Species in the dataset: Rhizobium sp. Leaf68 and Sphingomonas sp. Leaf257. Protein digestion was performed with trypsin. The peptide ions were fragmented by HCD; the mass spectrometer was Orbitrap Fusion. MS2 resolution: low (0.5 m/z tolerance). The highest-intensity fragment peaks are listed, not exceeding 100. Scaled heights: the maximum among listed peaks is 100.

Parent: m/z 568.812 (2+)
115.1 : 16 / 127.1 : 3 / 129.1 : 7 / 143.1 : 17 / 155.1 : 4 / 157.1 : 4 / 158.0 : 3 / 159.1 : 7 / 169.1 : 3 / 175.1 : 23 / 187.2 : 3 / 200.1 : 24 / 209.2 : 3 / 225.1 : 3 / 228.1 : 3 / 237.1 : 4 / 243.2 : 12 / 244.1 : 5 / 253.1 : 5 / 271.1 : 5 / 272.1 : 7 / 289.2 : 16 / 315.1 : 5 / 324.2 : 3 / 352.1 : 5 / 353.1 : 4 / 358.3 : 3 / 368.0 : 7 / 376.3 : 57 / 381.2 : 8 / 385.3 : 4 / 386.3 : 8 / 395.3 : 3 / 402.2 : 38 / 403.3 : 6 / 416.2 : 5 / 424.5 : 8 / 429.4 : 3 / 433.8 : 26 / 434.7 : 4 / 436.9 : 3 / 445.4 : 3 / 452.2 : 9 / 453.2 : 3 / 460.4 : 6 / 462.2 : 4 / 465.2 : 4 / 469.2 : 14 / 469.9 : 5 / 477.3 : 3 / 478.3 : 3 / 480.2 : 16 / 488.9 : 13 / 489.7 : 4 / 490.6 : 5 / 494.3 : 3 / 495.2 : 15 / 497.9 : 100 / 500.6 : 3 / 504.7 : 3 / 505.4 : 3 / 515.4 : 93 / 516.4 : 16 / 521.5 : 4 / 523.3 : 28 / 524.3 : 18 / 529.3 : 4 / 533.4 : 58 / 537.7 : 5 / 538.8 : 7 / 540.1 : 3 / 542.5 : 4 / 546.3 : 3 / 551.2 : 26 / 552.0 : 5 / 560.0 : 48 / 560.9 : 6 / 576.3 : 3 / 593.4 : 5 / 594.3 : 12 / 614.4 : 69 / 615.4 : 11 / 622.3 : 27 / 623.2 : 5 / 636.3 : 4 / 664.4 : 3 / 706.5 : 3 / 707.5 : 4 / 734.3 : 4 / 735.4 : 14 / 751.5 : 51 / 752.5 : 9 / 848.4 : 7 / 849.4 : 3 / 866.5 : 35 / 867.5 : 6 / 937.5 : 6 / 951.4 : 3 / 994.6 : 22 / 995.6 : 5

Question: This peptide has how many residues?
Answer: Number of residues: 11.

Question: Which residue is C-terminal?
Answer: Arginine, i.e. R.

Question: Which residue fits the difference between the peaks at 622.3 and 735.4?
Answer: Peak-to-peak difference 113.1; matches leucine or isoleucine (L/I), residue mass 113.1.

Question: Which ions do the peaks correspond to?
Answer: 175.1 -> y1, 289.2 -> y2, 402.2 -> y3, 515.4 -> y4, 614.4 -> y5, 751.5 -> y6, 376.3 -> y6^2, 866.5 -> y7, 433.8 -> y7^2, 937.5 -> y8, 469.2 -> y8^2, 994.6 -> y9, 497.9 -> y9^2, 533.4 -> y10^2, 143.1 -> b2, 200.1 -> b3, 386.3 -> b5, 523.3 -> b6, 622.3 -> b7, 735.4 -> b8, 157.1 -> y1-H2O, 272.1 -> y2-NH3, 488.9 -> y9-H2O^2, 253.1 -> b4-H2O, 115.1 -> a2, 243.2 -> a4, 495.2 -> a6, 594.3 -> a7, 560.0 -> parent-H2O^2, 403.3 -> y3 13C, 516.4 -> y4 13C, 615.4 -> y5 13C, 623.2 -> b7 13C, 752.5 -> y6 13C, 867.5 -> y7 13C, 995.6 -> y9 13C

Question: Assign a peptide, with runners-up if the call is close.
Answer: AAGADHVILNR
How sure: 99%

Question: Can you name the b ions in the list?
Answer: b2, b3, b5, b6, b7 and b8.

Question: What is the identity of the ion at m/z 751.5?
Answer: m/z 751.5 is due to y6, that is, the last 6 residues (HVILNR), charge 1+.